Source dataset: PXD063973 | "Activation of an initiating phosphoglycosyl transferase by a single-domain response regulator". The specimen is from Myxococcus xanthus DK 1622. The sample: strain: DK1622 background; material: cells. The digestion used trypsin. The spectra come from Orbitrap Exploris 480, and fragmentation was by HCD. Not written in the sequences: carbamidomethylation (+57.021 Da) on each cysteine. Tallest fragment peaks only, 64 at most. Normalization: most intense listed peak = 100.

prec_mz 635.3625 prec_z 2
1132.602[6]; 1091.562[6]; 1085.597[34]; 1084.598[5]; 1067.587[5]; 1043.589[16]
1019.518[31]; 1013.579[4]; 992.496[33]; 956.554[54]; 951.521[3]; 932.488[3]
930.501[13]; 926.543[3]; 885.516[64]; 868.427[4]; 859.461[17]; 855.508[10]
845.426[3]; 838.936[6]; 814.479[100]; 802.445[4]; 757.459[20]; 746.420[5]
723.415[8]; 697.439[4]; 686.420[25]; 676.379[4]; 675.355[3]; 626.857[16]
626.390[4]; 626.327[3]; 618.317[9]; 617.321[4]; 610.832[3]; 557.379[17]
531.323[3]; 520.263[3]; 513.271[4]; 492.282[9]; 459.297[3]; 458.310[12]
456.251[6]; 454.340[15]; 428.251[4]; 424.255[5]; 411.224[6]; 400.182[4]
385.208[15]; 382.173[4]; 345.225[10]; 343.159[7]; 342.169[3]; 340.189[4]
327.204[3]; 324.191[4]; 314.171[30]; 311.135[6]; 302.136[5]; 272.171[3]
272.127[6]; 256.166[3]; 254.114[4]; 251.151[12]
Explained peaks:
ion	m/z
y8	814.479
y9	885.516
y10	956.554
y11	1085.597
b3	314.171
y6	686.420
y7	757.459
y5	557.379
b4	385.208
y4	458.310
y3	345.225
b5	456.251
internal EAA	272.127
y11-H2O	1067.587
a5	428.251
b6	513.271
internal EAA-H2O	254.114
Leading candidate: ALEAAGAEVLVAR
Confidence in the match: near certain
Elemental formula: C55H96N16O18; Monoisotopic mass: 1268.7089 Da; Source protein: Polyketide synthase type I (MXAN_3620, Q1D6B6); Position in protein: 1188-1200; Organism: Myxococcus xanthus; Order not fixed by the main ion series: A1-L2, V11-R13
Further peaks fit a co-eluting peptide: ALASAGTAGALLPR, charge 2, m/z 634.87; its peaks: b3 256.166, y2 272.171, y7 697.439, y9 855.508, y10 926.543, y11 1013.579